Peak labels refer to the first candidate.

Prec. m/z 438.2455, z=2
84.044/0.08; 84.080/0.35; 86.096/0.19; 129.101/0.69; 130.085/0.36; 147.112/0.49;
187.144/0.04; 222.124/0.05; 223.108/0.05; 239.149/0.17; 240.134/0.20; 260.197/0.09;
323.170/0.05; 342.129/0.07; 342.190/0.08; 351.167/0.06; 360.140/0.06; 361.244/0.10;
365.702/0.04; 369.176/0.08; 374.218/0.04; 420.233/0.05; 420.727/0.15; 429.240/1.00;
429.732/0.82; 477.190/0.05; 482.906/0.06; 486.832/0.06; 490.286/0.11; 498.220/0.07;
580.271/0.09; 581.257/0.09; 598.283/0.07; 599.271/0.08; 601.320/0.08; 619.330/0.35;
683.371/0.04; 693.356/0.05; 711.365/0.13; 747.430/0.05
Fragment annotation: {"y1+": 147.112, "y2+": 260.197, "y3+": 361.244, "y4+": 490.286, "y5+": 619.330, "y6+": 747.430, "y6++": 374.218, "y1-H2O+": 129.101, "y1-NH3+": 130.085, "y5-H2O+": 601.320, "y6-NH3++": 365.702, "b2-H2O+": 239.149, "b2-NH3+": 240.134, "b3-NH3+": 369.176, "b4-NH3+": 498.220, "b5-H2O+": 598.283, "b5-NH3+": 599.271, "b6-H2O+": 711.365, "precursor-H2O++": 429.240, "precursor-NH3++": 429.732, "EET-H2O internal": 342.129, "EET internal": 360.140, "immonium E-H2O": 84.044, "immonium K-NH3": 84.080, "immonium L/I": 86.096}
Interpretation: QKEETIK
Est. probability: 99%
Formula: C37H66N10O14
Theoretical neutral mass: 874.4760 Da
Explained intensity: 86%
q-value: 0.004
Order not fixed by the main ion series: none

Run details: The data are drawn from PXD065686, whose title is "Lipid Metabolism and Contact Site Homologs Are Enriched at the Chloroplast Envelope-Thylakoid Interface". The sample was prepared from Lathyrus oleraceus. Sample conditions: material: chloroplast membrane fraction; extract: sucrose gradient membrane fraction, in-gel tryptic digest. Enzyme: trypsin. The spectra were recorded on Orbitrap Eclipse.